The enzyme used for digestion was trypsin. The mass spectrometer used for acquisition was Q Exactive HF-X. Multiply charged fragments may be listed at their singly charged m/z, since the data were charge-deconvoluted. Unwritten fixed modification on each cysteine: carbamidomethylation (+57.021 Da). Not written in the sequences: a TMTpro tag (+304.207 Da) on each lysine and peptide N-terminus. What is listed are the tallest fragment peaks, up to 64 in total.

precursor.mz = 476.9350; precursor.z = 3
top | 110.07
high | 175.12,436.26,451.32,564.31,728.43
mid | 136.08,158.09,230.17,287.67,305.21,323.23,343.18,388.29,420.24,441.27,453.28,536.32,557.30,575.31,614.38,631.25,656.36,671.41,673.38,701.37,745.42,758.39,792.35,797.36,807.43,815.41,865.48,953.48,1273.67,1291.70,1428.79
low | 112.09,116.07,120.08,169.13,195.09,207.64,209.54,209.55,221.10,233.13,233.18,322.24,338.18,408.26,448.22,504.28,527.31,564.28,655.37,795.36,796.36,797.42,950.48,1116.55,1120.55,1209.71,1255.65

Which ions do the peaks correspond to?
mz,ion
110.07,imm. H
564.31,b2+
436.26,b1+
451.32,y1+
728.43,y4+
305.21,intact tag
671.41,y3+
758.39,b4+
701.37,b3+
815.41,b5+
673.38,a3+
865.48,y5+
1428.79,precursor+
536.32,a2+
136.08,imm. Y
614.38,y2+
408.26,a1+
195.09,internal-HG

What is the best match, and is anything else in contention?
- MQHGGYK 99%

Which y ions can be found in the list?
y1, y2, y3, y4 and y5.

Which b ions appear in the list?
b1, b2, b3, b4 and b5.

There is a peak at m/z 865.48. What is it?
m/z 865.48: y5+, the last 5 residues (HGGYK), charge 1+.